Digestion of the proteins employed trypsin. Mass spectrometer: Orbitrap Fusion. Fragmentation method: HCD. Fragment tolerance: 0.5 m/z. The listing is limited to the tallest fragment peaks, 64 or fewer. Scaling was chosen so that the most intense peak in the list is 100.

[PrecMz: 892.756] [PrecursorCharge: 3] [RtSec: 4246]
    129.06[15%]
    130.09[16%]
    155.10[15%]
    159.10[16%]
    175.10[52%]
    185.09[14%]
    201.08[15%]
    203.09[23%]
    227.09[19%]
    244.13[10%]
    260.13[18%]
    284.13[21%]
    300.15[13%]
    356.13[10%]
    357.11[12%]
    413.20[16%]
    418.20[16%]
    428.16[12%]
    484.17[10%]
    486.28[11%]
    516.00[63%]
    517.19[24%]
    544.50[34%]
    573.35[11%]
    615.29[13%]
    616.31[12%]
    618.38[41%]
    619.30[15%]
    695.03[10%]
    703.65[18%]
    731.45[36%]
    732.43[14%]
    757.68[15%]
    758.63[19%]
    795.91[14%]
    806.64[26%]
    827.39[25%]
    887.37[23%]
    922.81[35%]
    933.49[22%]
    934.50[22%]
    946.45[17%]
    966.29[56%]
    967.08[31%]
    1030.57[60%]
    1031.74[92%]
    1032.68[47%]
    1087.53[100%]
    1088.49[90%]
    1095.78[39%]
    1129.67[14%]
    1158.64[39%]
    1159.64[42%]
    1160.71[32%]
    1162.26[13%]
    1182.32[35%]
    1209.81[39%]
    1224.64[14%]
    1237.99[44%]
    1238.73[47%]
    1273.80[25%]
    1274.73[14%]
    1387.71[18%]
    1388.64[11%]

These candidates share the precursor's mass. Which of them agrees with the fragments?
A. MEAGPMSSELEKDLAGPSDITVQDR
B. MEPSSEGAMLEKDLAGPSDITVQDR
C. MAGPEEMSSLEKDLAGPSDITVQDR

Select C (MAGPEEMSSLEKDLAGPSDITVQDR).

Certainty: 0.99
Fragment ions: 418.20: y3; 618.38: y5; 731.45: y6; 933.49: y8; 1030.57: y9; 516.00: y9^2+; 1087.53: y10; 544.50: y10^2+; 1158.64: y11; 922.81: y17^2+; 966.29: y18^2+; 1031.74: y19^2+; 1095.78: y20^2+; 806.64: y22^3+; 1237.99: y23^2+; 203.09: b2; 260.13: b3; 357.11: b4; 486.28: b5; 615.29: b6; 703.65: b13^2+; 185.09: b2-H2O; 175.10: y1 or a2; 619.30: y5 isotope; 732.43: y6 isotope